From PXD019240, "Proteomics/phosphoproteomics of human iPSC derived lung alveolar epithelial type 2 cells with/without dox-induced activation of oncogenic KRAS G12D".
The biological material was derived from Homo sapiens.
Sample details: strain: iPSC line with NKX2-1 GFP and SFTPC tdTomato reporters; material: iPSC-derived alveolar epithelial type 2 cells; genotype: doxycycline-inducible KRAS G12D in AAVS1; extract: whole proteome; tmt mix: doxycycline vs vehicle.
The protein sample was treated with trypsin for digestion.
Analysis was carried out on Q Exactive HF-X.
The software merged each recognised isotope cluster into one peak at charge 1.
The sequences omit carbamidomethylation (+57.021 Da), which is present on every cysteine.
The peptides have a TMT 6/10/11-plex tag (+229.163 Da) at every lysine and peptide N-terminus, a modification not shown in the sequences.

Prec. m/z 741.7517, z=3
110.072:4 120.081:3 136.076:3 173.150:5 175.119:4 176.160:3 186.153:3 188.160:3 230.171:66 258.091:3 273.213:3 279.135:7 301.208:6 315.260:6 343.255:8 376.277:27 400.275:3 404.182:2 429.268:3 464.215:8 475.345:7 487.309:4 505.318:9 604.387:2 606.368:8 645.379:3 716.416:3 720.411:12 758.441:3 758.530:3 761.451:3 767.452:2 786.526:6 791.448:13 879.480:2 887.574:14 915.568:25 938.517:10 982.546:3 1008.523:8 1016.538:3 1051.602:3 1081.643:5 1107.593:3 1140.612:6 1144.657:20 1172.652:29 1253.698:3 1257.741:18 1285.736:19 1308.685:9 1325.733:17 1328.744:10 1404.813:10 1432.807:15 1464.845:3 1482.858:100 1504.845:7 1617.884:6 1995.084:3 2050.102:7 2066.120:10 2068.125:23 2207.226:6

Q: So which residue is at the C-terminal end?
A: Residue: lysine (K).

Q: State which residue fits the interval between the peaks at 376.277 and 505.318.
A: The separation is 129.041, consistent with glutamate (E) at residue mass 129.043.

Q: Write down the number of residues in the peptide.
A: Length: 13 residues.

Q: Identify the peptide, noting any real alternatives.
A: AQKEPCLFANTEK
Match confidence: almost certain

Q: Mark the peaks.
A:
m/z 120.081: imm F
m/z 230.171: whole tag
m/z 273.213: a1
m/z 301.208: b1
m/z 376.277: y1
m/z 429.268: b2
m/z 487.309: y2-H2O
m/z 505.318: y2
m/z 606.368: y3
m/z 720.411: y4
m/z 758.530: a3
m/z 786.526: b3
m/z 791.448: y5
m/z 887.574: a4
m/z 915.568: b4
m/z 938.517: y6
m/z 1051.602: y7
m/z 1144.657: a6
m/z 1172.652: b6
m/z 1257.741: a7
m/z 1285.736: b7
m/z 1308.685: y9
m/z 1404.813: a8
m/z 1432.807: b8
m/z 1617.884: b10

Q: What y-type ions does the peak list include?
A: y1, y2, y3, y4, y5, y6, y7 and y9.

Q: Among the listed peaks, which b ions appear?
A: b1, b2, b3, b4, b6, b7, b8 and b10.

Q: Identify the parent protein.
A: Kinesin-like protein KIF15 (KIF15, Q9NS87), residues 571 to 583.